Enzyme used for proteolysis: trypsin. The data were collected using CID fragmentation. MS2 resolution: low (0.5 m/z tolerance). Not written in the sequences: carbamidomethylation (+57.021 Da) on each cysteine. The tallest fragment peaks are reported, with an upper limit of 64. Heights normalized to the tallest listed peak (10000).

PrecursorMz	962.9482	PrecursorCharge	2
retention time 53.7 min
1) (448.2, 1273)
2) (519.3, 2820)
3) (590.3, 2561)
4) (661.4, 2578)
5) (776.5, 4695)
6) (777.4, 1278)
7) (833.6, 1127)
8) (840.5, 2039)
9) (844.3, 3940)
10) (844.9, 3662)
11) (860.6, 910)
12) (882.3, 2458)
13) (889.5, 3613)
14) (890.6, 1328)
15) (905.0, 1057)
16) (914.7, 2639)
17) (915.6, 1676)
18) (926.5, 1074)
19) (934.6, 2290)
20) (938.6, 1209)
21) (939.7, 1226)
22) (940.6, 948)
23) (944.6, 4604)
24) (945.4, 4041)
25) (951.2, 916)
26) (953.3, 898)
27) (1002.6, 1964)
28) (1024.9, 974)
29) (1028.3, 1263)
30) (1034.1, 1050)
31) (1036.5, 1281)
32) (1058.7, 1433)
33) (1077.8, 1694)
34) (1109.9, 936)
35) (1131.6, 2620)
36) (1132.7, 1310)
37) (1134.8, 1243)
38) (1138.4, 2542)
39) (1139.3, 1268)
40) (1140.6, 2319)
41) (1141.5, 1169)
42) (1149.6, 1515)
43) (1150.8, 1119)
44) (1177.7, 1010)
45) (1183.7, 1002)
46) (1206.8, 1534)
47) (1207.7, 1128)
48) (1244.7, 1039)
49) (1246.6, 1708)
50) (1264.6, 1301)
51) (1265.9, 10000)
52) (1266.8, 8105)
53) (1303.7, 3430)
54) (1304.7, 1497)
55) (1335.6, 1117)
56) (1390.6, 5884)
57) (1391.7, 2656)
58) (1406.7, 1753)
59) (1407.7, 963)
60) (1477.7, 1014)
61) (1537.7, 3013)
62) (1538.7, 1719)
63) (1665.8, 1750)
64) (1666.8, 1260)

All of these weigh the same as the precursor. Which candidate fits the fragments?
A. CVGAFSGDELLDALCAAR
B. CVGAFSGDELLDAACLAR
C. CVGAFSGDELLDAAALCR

Answer C: CVGAFSGDELLDAAALCR. Matched b and y ions: 16 for A, 18 for B and 20 for C.

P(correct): 99%
Ions assigned: 448.2: y3; 519.3: y4; 590.3: y5; 661.4: y6; 776.5: y7; 777.4: y7 13C; 833.6: y16++; 889.5: y8; 890.6: y8 13C; 1002.6: y9; 1036.5: b10; 1131.6: y10; 1132.7: y10 13C; 1149.6: b11; 1150.8: b11 13C; 1246.6: y11 or b12-H2O; 1264.6: b12; 1303.7: y12; 1304.7: y12 13C; 1335.6: b13; 1390.6: y13; 1391.7: y13 13C; 1406.7: b14; 1407.7: b14 13C; 1477.7: b15; 1537.7: y14; 1538.7: y14 13C; 1665.8: y16; 1666.8: y16 13C